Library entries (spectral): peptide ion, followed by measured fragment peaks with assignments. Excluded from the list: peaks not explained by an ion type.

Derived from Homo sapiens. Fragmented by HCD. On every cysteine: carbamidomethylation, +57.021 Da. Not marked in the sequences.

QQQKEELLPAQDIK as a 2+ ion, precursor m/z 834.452
```
    101.070 ... 3 "a1+"
    129.102 ... 8 "y1-H2O+"
    147.112 ... 9 "y1+"
    239.113 ... 5 "b2-H2O+"
    240.097 ... 8 "b2-NH3+"
    257.124 ... 10 "b2+"
    257.161 ... 3 "int QK"
    260.196 ... 20 "y2+"
    297.154 ... 3 "int PAQ"
    367.174 ... 3 "b3-H2O+"
    368.155 ... 7 "b3-NH3+"
    375.222 ... 7 "y3+"
    385.181 ... 6 "b3+"
    412.182 ... 20 "int PAQD"
    503.279 ... 7 "y4+"
    525.265 ... 7 "int PAQDI"
    574.319 ... 5 "y5+"
    625.292 ... 7 "b5-NH3+"
    642.366 ... 4 "y11++"
    654.346 ... 2 "y6-NH3+"
    671.370 ... 83 "y6+"
    695.850 ... 9 "b12-H2O++"
    697.383 ... 4 "y12-H2O++"
    704.862 ... 4 "b12++"
    706.394 ... 4 "y12++"
    752.393 ... 3 "b13-H2O++"
    754.331 ... 6 "b6-NH3+"
    771.367 ... 4 "b6+"
    784.454 ... 17 "y7+"
    825.443 ... 100 "p-H2O++"
    866.433 ... 4 "b7-H2O+"
    867.418 ... 8 "b7-NH3+"
    884.444 ... 6 "b7+"
    897.541 ... 12 "y8+"
    979.514 ... 13 "b8-H2O+"
    980.502 ... 23 "b8-NH3+"
    997.528 ... 17 "b8+"
    1026.581 ... 14 "y9+"
    1137.615 ... 3 "y10-H2O+"
    1155.622 ... 24 "y10+"
    1165.618 ... 3 "b10+"
    1276.647 ... 2 "b11-NH3+"
    1283.713 ... 18 "y11+"
    1390.683 ... 4 "b12-H2O+"
    1391.677 ... 9 "b12-NH3+"
    1394.762 ... 3 "y12-NH3+"
    1408.713 ... 4 "b12+"
    1411.775 ... 14 "y12+"
```
P(correct): 99%